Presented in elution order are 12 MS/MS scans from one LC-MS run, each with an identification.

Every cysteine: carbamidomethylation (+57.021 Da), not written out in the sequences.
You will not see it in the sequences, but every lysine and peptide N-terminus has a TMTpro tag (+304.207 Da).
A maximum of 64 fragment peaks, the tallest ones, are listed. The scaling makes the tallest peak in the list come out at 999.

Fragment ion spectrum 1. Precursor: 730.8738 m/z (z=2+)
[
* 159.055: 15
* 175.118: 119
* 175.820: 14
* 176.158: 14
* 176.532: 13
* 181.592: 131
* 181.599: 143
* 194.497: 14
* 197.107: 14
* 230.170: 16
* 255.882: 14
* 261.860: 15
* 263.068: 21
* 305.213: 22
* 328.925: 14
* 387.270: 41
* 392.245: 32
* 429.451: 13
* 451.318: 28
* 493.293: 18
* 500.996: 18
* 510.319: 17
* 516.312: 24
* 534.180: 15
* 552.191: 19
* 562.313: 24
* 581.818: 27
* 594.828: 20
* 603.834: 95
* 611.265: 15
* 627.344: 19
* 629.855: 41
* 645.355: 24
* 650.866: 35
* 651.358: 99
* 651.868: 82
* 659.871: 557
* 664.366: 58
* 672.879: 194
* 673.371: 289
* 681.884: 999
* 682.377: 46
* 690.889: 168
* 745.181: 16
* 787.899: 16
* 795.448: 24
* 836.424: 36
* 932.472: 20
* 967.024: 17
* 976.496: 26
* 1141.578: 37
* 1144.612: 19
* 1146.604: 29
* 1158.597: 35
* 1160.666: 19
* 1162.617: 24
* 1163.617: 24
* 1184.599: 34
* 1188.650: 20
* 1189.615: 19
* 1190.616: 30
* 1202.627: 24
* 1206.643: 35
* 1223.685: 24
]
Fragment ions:
- 175.118: y1
- 387.270: y3
- 516.312: y4
- 645.355: y5
- 392.245: b1
- 493.293: b2
- 627.344: y5-H2O
- 562.313: b3-H3PO4
- 976.496: b6-H3PO4
- 1188.650: b8-H3PO4
- 594.828: b8-H3PO4++
- 681.884: p-H3PO4++
- 305.213: whole tag
Top hit: STS[Phospho]REELVR (very likely)
Chemical formula: C51[13C]7H103N16[15N]2O23P
Error: -1.8 ppm
Order not shown by the fragments: S3-R4, L7-V8

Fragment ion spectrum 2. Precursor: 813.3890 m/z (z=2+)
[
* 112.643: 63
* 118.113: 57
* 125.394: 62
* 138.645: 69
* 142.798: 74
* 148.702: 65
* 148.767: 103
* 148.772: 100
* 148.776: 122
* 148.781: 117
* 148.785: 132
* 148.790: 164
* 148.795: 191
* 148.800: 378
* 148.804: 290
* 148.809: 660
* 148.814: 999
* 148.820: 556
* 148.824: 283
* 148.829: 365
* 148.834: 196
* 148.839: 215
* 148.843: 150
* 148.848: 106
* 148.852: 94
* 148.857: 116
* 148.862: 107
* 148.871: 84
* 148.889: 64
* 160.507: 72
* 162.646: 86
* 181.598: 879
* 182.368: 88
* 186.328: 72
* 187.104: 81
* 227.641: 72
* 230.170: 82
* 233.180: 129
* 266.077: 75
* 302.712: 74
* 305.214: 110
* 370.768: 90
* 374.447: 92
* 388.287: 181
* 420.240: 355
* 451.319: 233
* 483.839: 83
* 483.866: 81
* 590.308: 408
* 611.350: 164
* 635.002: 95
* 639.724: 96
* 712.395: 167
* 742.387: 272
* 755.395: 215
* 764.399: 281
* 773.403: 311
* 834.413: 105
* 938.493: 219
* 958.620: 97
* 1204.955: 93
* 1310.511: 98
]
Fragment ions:
- 451.319: y1
- 611.350: y2
- 712.395: y3
- 938.493: y5
- 420.240: b1
- 590.308: b3-H3PO4
- 764.399: p-H3PO4++
- 305.214: whole tag
Top hit: DTS[Phospho]PETCK (very likely); DT[Phospho]SPETCK (long shot)
Too few site-determining ions to place the modification firmly.
Chemical formula: C52[13C]14H111N12[15N]4O26PS
Error: -1.9 ppm
Order not shown by the fragments: T2-S3, P4-E5

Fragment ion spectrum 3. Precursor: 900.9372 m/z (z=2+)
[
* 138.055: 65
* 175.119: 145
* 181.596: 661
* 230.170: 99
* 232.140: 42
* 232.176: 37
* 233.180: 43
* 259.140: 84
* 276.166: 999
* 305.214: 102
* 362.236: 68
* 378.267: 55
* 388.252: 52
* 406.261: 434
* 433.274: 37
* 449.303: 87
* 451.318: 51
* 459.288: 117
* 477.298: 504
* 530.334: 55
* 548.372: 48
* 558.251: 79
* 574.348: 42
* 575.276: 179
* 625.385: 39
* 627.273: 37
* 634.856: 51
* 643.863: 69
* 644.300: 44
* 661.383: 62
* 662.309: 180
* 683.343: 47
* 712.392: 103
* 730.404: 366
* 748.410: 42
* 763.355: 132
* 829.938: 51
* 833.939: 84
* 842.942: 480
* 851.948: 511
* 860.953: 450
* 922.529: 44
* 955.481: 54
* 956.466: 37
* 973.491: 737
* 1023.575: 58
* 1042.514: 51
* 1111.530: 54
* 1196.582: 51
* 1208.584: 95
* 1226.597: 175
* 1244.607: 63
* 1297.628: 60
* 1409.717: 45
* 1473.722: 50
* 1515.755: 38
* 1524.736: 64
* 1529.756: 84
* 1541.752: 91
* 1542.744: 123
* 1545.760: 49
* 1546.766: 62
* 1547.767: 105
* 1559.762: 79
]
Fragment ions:
- 175.119: y1
- 276.166: y2
- 575.276: y5
- 662.309: y6
- 763.355: y7
- 973.491: y9
- 406.261: b1
- 477.298: b2
- 574.348: b3
- 661.383: b4
- 1226.597: b9
- 259.140: y2-NH3
- 558.251: y5-NH3
- 644.300: y6-H2O
- 955.481: y9-H2O
- 956.466: y9-NH3
- 1042.514: y10-H3PO4
- 1297.628: y13-H3PO4
- 459.288: b2-H2O
- 730.404: b5-H3PO4
- 1208.584: b9-H2O
- 378.267: a1
- 449.303: a2
- 851.948: p-H3PO4++
- 305.214: whole tag
Top hit: TAPSS[Phospho]PLTSPSDTR (near certain)
Chemical formula: C66[13C]7H123N18[15N]2O30P
Error: -1.6 ppm
Order not shown by the fragments: P6-L7, P10-D12

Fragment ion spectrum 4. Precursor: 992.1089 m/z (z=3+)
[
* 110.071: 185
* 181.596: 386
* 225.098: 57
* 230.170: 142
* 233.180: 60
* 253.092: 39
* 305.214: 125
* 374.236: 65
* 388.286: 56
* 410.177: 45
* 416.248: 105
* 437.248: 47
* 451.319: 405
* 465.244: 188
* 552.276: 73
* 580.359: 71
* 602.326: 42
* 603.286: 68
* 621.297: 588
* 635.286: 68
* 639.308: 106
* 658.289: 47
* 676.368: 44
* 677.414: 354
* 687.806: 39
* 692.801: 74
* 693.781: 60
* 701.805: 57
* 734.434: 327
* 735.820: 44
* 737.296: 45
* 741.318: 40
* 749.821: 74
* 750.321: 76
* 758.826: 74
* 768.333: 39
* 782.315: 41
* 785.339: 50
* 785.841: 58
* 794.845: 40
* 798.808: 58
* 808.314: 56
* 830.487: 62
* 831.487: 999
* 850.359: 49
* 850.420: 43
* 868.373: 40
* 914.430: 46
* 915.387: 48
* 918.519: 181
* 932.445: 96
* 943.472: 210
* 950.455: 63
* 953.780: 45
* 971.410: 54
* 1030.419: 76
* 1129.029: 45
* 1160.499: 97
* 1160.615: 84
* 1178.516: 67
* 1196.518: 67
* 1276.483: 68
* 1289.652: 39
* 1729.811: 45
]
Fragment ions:
- 451.319: y1
- 580.359: y2
- 677.414: y3
- 734.434: y4
- 831.487: y5
- 416.248: y5++
- 918.519: y6
- 1160.615: y9
- 1289.652: y10
- 465.244: b1
- 552.276: b2
- 915.387: b5
- 1030.419: b6
- 1276.483: b8
- 621.297: b3-H3PO4
- 932.445: b6-H3PO4
- 1178.516: b8-H3PO4
- 658.289: b9-H3PO4++
- 701.805: b10-H3PO4++
- 758.826: b11-H3PO4++
- 798.808: b11-H2O++
- 437.248: a1
- 225.098: internal HS
- 253.092: internal DH
- 410.177: internal HSNA
- 110.071: immonium H
- 305.214: whole tag
Top hit: CSS[Phospho]PVDMDHSNAEGGQSPGPEK (near certain)
Chemical formula: C106[13C]14H191N30[15N]4O47PS2
Error: -2.8 ppm
Order not shown by the fragments: S3-V5, M7-D8, H9-A12, G14-Q16

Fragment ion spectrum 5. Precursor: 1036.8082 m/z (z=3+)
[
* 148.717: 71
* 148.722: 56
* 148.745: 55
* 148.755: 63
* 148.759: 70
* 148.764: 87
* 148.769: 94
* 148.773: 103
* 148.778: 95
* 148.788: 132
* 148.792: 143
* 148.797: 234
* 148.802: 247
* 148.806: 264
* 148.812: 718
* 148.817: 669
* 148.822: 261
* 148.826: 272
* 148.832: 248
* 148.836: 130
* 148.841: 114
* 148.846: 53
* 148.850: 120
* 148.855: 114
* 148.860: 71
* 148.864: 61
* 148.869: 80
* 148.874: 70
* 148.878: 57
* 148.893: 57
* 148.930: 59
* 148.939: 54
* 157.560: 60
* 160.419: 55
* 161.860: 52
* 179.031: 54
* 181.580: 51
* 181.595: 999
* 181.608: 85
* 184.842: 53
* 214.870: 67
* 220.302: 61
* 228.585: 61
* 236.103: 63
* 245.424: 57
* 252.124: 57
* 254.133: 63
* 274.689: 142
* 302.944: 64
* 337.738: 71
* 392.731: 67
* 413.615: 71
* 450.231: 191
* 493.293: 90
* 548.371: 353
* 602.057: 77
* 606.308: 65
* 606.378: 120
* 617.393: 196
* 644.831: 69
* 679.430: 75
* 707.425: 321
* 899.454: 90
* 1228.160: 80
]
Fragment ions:
- 548.371: y2
- 274.689: y2++
- 899.454: y5
- 450.231: y5++
- 493.293: b2
- 606.378: b3
- 707.425: b4
- 617.393: y3-H3PO4
- 679.430: a4
Top hit: TSLTPSSQDDSNQEDDGQPSS[Phospho]PK (very likely)
Chemical formula: C111[13C]14H201N30[15N]4O55P
Error: -1.2 ppm
Order not shown by the fragments: T1-S2, P5-Q18, P19-S21, P22-K23

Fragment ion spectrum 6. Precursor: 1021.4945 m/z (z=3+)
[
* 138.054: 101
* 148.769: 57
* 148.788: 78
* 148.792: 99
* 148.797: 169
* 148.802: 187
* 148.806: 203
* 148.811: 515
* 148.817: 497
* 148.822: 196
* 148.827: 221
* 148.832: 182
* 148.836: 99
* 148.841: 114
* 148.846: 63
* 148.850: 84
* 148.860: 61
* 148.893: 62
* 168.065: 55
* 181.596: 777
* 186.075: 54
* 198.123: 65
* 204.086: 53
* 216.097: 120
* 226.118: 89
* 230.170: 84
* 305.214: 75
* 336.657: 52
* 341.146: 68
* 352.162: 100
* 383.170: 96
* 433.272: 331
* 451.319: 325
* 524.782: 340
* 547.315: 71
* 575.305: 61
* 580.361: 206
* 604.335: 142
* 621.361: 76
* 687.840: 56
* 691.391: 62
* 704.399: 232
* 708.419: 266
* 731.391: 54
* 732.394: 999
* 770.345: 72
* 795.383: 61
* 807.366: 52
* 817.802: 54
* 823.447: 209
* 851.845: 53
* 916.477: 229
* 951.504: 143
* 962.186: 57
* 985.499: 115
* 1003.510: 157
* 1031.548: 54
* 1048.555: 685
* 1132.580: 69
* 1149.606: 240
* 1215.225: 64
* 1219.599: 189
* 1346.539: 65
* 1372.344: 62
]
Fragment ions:
- 451.319: y1
- 580.361: y2
- 708.419: y3
- 823.447: y4
- 951.504: y5
- 1048.555: y6
- 524.782: y6++
- 1149.606: y7
- 575.305: y7++
- 433.272: b1
- 547.315: b3
- 604.335: b4
- 732.394: b5
- 916.477: b7
- 1003.510: b8
- 691.391: y3-NH3
- 985.499: b8-H2O
- 1219.599: b10-H3PO4
- 704.399: a5
- 198.123: internal QP-CO
- 216.097: internal QS
- 226.118: internal QP
- 341.146: internal PQD
- 305.214: whole tag
Top hit: QGGGQPSSFS[Phospho]PGQSQVTPQDQEK (very likely); QGGGQPSSFSPGQS[Phospho]QVTPQDQEK (long shot)
Too few site-determining ions to place the modification firmly.
Chemical formula: C114[13C]14H203N32[15N]4O48P
Error: -0.7 ppm
Order not shown by the fragments: P6-S7, F9-V16

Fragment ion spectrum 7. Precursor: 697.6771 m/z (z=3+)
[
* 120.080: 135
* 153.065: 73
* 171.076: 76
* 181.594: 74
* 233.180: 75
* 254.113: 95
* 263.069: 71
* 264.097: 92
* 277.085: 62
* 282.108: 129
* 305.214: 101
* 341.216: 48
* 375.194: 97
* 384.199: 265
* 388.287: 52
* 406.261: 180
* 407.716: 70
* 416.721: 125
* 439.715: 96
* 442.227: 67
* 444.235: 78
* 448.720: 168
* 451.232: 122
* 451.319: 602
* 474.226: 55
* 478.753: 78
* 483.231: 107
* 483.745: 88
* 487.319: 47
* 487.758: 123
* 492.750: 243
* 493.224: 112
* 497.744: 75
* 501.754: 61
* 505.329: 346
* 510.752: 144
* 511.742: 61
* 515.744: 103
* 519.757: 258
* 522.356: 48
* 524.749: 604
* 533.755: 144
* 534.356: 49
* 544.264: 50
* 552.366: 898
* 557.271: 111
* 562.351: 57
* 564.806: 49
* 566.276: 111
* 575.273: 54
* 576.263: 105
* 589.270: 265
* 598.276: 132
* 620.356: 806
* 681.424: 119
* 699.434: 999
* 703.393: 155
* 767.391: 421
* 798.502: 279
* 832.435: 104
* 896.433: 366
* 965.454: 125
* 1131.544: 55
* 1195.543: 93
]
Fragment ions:
- 451.319: y1
- 552.366: y2
- 699.434: y3
- 798.502: y4
- 406.261: b1
- 505.329: b2
- 620.356: b3
- 767.391: b4
- 896.433: b5
- 534.356: y2-H2O
- 681.424: y3-H2O
- 341.216: y3-H2O++
- 487.319: b2-H2O
- 703.393: b4-CH4SO
- 832.435: b5-CH4SO
- 965.454: b6-H3PO4
- 1195.543: b8-H3PO4
- 263.069: internal DM[Oxidation]
- 277.085: internal M[Oxidation]E
- 120.080: immonium F
- 305.214: whole tag
Top hit: TVDM[Oxidation]ES[Phospho]TEVFTK (very likely); TVDM[Oxidation]EST[Phospho]EVFTK (long shot)
Too few site-determining ions to place the modification firmly.
Chemical formula: C75[13C]14H146N15[15N]4O33PS
Error: -2.2 ppm
Order not shown by the fragments: S6-E8

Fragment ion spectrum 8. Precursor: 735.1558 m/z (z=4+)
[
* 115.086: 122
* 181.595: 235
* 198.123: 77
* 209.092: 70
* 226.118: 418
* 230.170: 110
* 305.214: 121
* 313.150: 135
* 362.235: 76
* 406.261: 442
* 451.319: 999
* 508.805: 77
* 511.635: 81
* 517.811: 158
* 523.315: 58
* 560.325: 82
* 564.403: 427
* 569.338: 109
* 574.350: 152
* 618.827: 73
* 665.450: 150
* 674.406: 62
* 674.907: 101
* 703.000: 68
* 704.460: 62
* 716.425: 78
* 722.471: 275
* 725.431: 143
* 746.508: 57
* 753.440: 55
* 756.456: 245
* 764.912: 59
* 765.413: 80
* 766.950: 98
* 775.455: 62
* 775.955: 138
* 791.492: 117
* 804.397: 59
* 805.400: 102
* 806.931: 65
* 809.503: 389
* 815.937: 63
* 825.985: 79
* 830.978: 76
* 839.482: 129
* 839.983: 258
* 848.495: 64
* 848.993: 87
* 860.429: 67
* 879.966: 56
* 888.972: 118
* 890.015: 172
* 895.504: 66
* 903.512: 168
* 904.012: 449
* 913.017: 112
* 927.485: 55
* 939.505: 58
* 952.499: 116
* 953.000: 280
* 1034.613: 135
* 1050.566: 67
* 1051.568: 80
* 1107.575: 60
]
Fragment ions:
- 451.319: y1
- 564.403: y2
- 665.450: y3
- 722.471: y4
- 809.503: y5
- 1034.613: y7
- 517.811: y7++
- 406.261: b1
- 574.350: b3
- 952.499: b14++
- 704.460: y4-H2O
- 791.492: y5-H2O
- 508.805: y7-H2O++
- 756.456: b5-H3PO4
- 569.338: b8-H3PO4++
- 674.406: b10-H3PO4++
- 764.912: b11-H2O++
- 775.455: b12-H3PO4++
- 839.482: b13-H3PO4++
- 903.512: b14-H3PO4++
- 198.123: internal PQ-CO
- 226.118: internal PQ
- 313.150: internal PQS
- 305.214: whole tag
- 674.907: b10-H3PO4++ isotope
- 765.413: b11-H2O++ isotope
- 839.983: b13-H3PO4++ isotope
Top hit: TPALS[Phospho]PQRPLTTQQPQSGTLK (near certain)
Chemical formula: C113[13C]14H216N31[15N]4O41P
Error: -1.4 ppm
Order not shown by the fragments: P2-A3, L4-Q14, P15-Q16

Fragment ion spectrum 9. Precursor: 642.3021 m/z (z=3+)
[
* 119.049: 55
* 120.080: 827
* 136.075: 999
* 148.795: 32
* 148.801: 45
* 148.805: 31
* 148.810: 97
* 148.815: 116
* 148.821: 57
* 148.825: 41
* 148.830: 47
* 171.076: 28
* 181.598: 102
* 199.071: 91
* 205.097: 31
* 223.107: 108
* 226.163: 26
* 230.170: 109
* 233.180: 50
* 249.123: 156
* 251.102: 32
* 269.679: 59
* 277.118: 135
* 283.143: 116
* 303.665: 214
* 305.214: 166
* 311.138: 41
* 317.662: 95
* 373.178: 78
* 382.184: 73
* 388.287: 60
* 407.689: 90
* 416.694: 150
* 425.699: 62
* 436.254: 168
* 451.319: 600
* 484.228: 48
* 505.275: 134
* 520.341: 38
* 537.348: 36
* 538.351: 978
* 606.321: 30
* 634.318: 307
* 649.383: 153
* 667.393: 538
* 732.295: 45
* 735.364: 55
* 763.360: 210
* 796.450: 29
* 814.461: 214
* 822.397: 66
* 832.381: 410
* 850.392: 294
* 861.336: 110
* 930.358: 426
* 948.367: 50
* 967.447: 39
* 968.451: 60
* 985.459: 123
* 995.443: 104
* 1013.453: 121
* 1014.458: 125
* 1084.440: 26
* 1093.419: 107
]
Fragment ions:
- 451.319: y1
- 226.163: y1++
- 538.351: y2
- 269.679: y2++
- 667.393: y3
- 814.461: y4
- 436.254: b1
- 732.295: b3
- 861.336: b4
- 948.367: b5
- 520.341: y2-H2O
- 649.383: y3-H2O
- 796.450: y4-H2O
- 505.275: b2-H3PO4
- 634.318: b3-H3PO4
- 763.360: b4-H3PO4
- 850.392: b5-H3PO4
- 930.358: b5-H2O
- 1013.453: b6-H3PO4
- 1093.419: b6-H2O
- 223.107: internal SY-CO
- 249.123: internal FE-CO
- 251.102: internal SY
- 277.118: internal FE
- 283.143: internal YF-CO
- 311.138: internal YF
- 120.080: immonium F
- 136.075: immonium Y
- 305.214: whole tag
- 1014.458: b6-H3PO4 isotope
Top hit: MS[Phospho]EESYFESK (near certain)
Chemical formula: C69[13C]14H128N13[15N]4O30PS
Error: +1.2 ppm
Order not shown by the fragments: S2-E3

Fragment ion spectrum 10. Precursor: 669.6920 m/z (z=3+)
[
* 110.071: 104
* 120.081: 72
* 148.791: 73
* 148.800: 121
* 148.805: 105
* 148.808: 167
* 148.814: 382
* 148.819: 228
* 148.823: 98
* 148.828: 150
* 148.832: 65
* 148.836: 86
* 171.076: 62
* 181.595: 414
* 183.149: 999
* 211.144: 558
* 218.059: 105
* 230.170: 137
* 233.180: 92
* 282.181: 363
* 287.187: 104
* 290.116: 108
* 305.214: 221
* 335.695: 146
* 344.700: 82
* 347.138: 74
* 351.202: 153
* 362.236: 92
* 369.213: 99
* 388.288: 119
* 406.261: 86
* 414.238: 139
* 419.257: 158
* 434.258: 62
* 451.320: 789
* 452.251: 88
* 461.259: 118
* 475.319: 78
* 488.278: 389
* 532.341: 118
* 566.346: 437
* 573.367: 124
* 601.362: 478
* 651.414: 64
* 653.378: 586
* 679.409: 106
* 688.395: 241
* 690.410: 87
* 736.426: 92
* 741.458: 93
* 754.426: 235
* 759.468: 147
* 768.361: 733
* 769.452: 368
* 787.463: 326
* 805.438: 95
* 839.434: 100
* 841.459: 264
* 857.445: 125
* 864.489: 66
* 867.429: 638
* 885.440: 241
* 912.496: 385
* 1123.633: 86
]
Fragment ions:
- 451.320: y1
- 566.346: y2
- 653.378: y3
- 754.426: y4
- 841.459: y5
- 912.496: y6
- 419.257: b1
- 885.440: b5
- 488.278: b2-H3PO4
- 601.362: b3-H3PO4
- 688.395: b4-H3PO4
- 768.361: b4-H2O
- 787.463: b5-H3PO4
- 867.429: b5-H2O
- 857.445: a5
- 183.149: internal PI-CO
- 211.144: internal PI
- 282.181: internal PIA
- 369.213: internal PIAS
- 305.214: whole tag
Top hit: NS[Phospho]ISVPIASTSDK (near certain)
Chemical formula: C71[13C]14H146N17[15N]4O31P
Error: -2.0 ppm
Order not shown by the fragments: S2-V5, P6-I7

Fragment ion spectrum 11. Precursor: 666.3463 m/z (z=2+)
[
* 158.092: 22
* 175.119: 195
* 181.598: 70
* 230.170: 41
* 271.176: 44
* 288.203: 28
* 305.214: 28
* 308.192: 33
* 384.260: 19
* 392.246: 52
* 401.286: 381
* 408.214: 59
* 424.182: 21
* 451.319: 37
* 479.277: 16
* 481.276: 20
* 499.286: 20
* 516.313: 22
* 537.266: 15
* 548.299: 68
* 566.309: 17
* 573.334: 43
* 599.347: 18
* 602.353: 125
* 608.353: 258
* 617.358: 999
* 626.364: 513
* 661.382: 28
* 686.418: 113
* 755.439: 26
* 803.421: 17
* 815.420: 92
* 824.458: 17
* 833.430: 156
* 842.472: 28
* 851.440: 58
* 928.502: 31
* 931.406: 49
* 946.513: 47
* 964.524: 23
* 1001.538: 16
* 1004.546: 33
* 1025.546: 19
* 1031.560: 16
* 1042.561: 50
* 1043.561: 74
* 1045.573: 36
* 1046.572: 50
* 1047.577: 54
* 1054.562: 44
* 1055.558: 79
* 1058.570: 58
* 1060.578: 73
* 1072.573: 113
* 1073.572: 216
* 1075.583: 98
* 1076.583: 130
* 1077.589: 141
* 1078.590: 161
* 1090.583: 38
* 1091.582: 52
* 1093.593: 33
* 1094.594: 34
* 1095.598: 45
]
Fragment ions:
- 175.119: y1
- 288.203: y2
- 401.286: y3
- 516.313: y4
- 573.334: y5
- 686.418: y6
- 392.246: b1
- 479.277: b2
- 931.406: b6
- 158.092: y1-NH3
- 271.176: y2-NH3
- 384.260: y3-NH3
- 499.286: y4-NH3
- 755.439: y7-H3PO4
- 842.472: y8-H3PO4
- 548.299: b3-H3PO4
- 661.382: b4-H3PO4
- 833.430: b6-H3PO4
- 946.513: b7-H3PO4
- 617.358: p-H3PO4++
- 305.214: whole tag
Top hit: SSS[Phospho]LGDLLR (near certain)
Chemical formula: C47[13C]7H96N13[15N]2O21P
Error: -2.8 ppm
Order not shown by the fragments: none

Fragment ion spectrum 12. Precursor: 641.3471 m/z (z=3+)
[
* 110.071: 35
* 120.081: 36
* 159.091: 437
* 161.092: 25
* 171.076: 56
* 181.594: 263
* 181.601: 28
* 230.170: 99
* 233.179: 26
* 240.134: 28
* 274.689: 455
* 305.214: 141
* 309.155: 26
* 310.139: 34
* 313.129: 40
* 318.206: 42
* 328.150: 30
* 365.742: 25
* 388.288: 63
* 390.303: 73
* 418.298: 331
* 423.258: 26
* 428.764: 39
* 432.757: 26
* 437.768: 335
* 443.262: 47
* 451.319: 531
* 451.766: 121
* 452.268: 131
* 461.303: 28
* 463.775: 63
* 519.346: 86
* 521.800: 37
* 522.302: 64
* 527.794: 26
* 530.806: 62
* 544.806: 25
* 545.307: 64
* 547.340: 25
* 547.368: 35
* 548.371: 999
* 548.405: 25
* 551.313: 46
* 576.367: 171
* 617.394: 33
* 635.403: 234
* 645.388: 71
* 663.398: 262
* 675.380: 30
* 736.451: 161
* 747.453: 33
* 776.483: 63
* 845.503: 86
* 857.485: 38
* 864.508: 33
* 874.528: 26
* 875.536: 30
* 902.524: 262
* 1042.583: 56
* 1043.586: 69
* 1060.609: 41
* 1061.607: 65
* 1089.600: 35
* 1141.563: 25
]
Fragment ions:
- 451.319: y1
- 548.371: y2
- 274.689: y2++
- 635.403: y3
- 318.206: y3++
- 736.451: y4
- 418.298: b1
- 519.346: b2
- 576.367: b3
- 663.398: b4
- 776.483: b5
- 617.394: y3-H2O
- 645.388: b4-H2O
- 845.503: b6-H3PO4
- 902.524: b7-H3PO4
- 390.303: a1
- 159.091: immonium W
- 305.214: whole tag
Top hit: LTGSLS[Phospho]GWTSPK (near certain)
Chemical formula: C71[13C]14H139N16[15N]4O27P
Error: -0.7 ppm
Order not shown by the fragments: S6-W8

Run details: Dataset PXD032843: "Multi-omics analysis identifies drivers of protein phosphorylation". Organism of origin: Mus musculus. The sample: strain: Collaborative Cross strains (mixed in multiplex); material: heart; treatment: fasted 6 hours; extract: Fe-NTA phosphopeptide enrichment; multiplexed samples: male and female mice of 58 Collaborative Cross strains plus pooled reference. The digesting enzyme was trypsin. The experiment used HCD for fragmentation.